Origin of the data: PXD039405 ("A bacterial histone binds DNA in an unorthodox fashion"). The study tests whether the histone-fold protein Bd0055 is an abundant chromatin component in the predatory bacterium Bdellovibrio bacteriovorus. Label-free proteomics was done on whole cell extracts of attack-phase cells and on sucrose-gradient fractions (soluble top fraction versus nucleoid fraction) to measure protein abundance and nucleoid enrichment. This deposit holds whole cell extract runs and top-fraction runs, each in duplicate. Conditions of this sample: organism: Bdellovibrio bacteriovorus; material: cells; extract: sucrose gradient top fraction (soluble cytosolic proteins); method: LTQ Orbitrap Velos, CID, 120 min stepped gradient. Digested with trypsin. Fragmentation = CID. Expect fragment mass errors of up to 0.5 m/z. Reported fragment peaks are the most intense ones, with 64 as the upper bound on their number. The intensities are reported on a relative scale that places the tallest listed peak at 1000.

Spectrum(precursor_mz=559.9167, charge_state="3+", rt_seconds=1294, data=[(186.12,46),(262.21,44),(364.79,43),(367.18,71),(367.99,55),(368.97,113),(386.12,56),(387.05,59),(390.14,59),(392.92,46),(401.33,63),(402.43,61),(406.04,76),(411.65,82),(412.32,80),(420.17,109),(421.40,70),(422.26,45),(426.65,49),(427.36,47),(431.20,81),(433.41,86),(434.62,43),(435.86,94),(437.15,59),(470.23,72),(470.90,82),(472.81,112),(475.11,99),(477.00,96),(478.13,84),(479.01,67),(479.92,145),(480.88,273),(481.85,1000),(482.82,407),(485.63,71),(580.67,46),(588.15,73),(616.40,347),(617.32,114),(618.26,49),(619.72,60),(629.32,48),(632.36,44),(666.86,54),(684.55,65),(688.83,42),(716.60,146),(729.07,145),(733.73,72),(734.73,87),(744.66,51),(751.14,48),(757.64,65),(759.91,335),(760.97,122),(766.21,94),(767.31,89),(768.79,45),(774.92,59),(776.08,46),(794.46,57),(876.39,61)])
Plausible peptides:
  SASGHC(+57.02)EM(+15.99)K(+58.01)PVSADK, likely
Precursor neutral mass: 1676.728 Da
Explained peaks:
616.40 → y6
759.91 → y13++
716.60 → y12++
729.07 → b7
617.32 → y6 M+1
420.17 → y4
475.11 → y8++
766.21 → b14++
876.39 → b8
619.72 → y10++